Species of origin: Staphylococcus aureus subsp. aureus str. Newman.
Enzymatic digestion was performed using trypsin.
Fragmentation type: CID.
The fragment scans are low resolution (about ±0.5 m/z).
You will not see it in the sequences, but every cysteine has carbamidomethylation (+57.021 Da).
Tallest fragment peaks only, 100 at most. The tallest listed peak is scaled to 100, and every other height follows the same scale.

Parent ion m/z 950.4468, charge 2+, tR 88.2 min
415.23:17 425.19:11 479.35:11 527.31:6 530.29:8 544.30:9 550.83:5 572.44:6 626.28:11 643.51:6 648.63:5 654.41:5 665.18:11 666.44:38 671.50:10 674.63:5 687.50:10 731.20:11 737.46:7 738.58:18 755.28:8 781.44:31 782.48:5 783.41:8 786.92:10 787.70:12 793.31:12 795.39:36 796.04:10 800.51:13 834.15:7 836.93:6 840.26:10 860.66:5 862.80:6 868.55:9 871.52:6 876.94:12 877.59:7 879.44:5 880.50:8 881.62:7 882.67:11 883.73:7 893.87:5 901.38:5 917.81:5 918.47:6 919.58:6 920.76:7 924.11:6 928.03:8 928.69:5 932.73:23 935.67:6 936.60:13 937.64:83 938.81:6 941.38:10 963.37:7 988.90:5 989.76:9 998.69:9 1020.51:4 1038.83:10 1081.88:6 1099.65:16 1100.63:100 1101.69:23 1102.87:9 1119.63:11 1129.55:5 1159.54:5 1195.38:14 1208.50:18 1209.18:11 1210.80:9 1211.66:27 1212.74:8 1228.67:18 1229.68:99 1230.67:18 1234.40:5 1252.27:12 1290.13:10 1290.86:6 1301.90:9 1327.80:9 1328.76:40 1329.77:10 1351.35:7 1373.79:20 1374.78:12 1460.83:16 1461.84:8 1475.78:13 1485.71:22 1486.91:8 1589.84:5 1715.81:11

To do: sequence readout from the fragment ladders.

The uncharged mass of the precursor at m/z 950.4468 (2+) is 1898.879 Da.

y series | from C-terminus | start H2O + H+ (19.018):
y ion 415.23: +396.21 = a gap (residues unknown)
y ion 530.29: +115.06 = D
y ion 666.44: +136.15 = a gap (residues unknown)
y ion 781.44: +115.00 = D
y ion 880.50: +99.06 = V
y ion 937.64: +57.14 = G
y ion 1100.63: +162.99 = Y
y ion 1229.68: +129.05 = E
y ion 1328.76: +99.08 = V
y ion 1475.78: +147.02 = F
y ion 1589.84: +114.06 = N
Whole peptide (MH+) minus the last y ion: 310.05 = a gap (could be F + Y, or M(+15.99) + Y, in either order)

b ions: N-terminus first, starting mass one proton (1.007):
b ion 425.19: +424.18 = a gap (residues unknown)
b ion 572.44: +147.25 = F
b ion 671.50: +99.06 = V
b ion 800.51: +129.01 = E
b ion 963.37: +162.86 = Y
b ion 1020.51: +57.14 = G
b ion 1119.63: +99.12 = V
b ion 1485.71: +366.08 = a gap (residues unknown)
b ion 1715.81: +230.10 = a gap (could be D + D, or E + T, or M + V, in either order)
Difference between MH+ less water and the last b ion: 166.07 = a gap (residues unknown)

So far the sequence reads <310.05>NFVEYGVD<136.15>D<230.10><166.07>, with masses in place of the unread parts.

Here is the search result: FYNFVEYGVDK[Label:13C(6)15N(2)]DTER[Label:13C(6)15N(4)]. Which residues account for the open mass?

Gap 310.05 -> FY (310.132)
Gap 136.15 -> K[Label:13C(6)15N(2)] (136.109)
Gap 230.10 -> TE (230.090)
Gap 166.07 -> R[Label:13C(6)15N(4)] (166.109)
Calculated mass 1898.881 Da; observed 1898.879 Da.

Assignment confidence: 0.99
Annotation: 415.23 [y(3)]; 530.29 [y(4)]; 666.44 [y(5)]; 781.44 [y(6)]; 880.50 [y(7)]; 937.64 [y(8)]; 1100.63 [y(9)]; 550.83 [y(9)++]; 1229.68 [y(10)]; 1328.76 [y(11)]; 665.18 [y(11)++]; 1475.78 [y(12)]; 738.58 [y(12)++]; 1589.84 [y(13)]; 795.39 [y(13)++]; 876.94 [y(14)++]; 425.19 [b(3)]; 572.44 [b(4)]; 671.50 [b(5)]; 800.51 [b(6)]; 963.37 [b(7)]; 1020.51 [b(8)]; 1119.63 [b(9)]; 1485.71 [b(12)]; 1715.81 [b(14)]; 919.58 [y(8)-H2O]; 1211.66 [y(10)-H2O]; 654.41 [b(5)-NH3]; 783.41 [b(6)-NH3]; 544.30 [a(4)]; 643.51 [a(5)]; 941.38 [precursor-H2O++]; 938.81 [y(8) iso1]; 1101.69 [y(9) iso1]; 1212.74 [y(10)-H2O iso1]; 1230.67 [y(10) iso1]; 1329.77 [y(11) iso1]; 1486.91 [b(12) iso1]